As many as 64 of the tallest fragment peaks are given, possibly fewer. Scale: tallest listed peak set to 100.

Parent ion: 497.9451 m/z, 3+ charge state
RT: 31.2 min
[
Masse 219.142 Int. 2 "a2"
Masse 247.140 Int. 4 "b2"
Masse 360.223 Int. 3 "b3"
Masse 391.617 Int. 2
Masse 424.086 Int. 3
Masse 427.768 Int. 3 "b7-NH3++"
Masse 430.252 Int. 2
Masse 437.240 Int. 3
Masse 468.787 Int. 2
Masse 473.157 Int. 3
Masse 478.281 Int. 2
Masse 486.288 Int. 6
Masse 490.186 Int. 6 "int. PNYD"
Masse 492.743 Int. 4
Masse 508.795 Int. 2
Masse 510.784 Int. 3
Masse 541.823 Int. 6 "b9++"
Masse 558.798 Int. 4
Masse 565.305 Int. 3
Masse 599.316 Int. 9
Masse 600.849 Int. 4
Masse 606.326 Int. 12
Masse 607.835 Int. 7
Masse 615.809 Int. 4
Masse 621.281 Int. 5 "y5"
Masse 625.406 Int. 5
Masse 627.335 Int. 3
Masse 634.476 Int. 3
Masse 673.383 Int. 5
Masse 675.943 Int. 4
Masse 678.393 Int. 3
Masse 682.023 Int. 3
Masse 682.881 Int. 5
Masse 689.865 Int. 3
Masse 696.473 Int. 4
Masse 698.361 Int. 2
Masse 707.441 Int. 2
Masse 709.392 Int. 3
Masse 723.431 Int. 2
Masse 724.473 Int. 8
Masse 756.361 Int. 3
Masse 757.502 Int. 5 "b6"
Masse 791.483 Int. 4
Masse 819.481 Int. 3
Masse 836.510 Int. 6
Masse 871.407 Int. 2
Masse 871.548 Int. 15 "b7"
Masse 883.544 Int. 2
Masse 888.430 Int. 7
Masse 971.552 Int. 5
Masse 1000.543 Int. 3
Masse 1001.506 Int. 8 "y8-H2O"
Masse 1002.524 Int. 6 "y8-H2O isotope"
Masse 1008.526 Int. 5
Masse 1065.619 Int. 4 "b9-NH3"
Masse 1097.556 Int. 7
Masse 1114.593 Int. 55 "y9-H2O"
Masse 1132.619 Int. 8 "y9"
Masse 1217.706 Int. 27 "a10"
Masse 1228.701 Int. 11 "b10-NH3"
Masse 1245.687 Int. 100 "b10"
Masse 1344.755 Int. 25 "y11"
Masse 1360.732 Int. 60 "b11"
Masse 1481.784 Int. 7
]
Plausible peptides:
1. FVILRKNPNYDL (prob. 99%)
Monoisotopic mass: 1490.8245 Da
Error: -7.4 ppm
Cleavages seen: 8 of 11
Species: Homo sapiens

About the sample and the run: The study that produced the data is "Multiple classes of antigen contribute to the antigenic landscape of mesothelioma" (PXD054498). Source organism: Homo sapiens. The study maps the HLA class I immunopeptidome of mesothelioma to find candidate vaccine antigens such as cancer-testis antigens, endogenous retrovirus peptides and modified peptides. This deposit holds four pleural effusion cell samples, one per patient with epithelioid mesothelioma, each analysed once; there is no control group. Recorded for this sample: material: pleural effusion cells; clinical group: epithelioid malignant pleural mesothelioma; extract: HLA class I peptides (W6/32 immunoprecipitation). Digestion: none; peptides measured without protease treatment. The data come from Bruker Daltonics timsTOF series.